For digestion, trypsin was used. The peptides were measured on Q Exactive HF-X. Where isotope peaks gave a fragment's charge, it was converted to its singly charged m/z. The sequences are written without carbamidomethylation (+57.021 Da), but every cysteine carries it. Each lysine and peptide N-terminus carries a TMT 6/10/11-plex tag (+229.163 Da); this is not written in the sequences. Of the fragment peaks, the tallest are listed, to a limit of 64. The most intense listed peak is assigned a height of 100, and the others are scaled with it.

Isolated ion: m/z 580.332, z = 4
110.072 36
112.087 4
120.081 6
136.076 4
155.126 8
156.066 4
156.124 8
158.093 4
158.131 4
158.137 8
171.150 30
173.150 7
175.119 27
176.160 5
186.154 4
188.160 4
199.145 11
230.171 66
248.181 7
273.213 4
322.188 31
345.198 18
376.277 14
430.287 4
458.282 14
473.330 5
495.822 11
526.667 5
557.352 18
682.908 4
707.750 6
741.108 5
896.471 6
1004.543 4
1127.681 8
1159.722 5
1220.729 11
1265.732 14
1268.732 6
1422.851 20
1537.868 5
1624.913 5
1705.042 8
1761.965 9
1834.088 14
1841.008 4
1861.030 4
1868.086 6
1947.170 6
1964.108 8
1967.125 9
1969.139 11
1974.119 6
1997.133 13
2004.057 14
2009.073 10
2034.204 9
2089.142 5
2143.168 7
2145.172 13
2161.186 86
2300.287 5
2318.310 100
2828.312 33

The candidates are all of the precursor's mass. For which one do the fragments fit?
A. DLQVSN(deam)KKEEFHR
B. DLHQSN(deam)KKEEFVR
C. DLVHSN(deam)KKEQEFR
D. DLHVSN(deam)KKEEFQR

Answer: C
Match counts for b and y ions: 5 for A, 5 for B, 14 for C and 9 for D.

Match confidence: 98%
Peaks accounted for:
mz,ion
110.07,imm(H)
112.09,imm(R-NH3)
120.08,imm(F)
158.09,y1-NH3
175.12,y1
230.17,cleaved tag
322.19,y2
345.20,b1
430.29,a2
458.28,b2
557.35,b3
896.47,b6
1422.85,y7
1537.87,y8
1624.91,y9
1761.97,y10
1861.03,y11
1868.09,b10
1969.14,a11
1974.12,y12
1997.13,b11
2318.31,prec